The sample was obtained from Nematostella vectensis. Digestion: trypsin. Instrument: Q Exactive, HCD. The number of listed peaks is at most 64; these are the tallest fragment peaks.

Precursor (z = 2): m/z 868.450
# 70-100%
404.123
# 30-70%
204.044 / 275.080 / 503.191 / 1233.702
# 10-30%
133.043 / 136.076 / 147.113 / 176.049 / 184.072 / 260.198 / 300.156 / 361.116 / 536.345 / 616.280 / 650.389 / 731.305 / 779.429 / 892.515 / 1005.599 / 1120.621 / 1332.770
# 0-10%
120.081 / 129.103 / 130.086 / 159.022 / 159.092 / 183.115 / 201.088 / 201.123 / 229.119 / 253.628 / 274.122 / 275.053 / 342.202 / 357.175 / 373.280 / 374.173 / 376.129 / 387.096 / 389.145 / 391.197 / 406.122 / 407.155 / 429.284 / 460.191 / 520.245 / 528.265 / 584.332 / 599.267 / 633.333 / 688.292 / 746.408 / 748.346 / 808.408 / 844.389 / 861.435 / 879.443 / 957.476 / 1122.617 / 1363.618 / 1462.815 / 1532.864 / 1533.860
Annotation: {"y1-H2O": 129.10, "y1-NH3": 130.09, "immonium C(cam)": 133.04, "immonium Y": 136.08, "y1": 147.11, "a1": 176.05, "internal AE": 201.09, "internal EV-CO": 201.12, "b1": 204.04, "internal EV": 229.12, "y2": 260.20, "b2": 275.08, "internal AEV": 300.16, "internal EVL": 342.20, "internal LEN": 357.18, "y3": 373.28, "a3": 376.13, "internal ENY-H2O": 389.15, "internal NYL": 391.20, "b3": 404.12, "internal ENY": 407.16, "b4": 503.19, "y4": 536.35, "b5": 616.28, "y5": 650.39, "b6": 731.31, "y6": 779.43, "b7": 844.39, "y7": 892.52, "b8": 957.48, "y8": 1005.60, "y9": 1120.62, "y10": 1233.70, "y11": 1332.77, "b11": 1363.62, "y13": 1532.86}
Leading candidate: [+43.0058]-C[+57.0215]AEVLDILENYLLK, 0.90
Elemental formula: C77H126N18O25S
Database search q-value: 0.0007
Neutral mass: 1734.885 Da
Residues the ladder does not order: none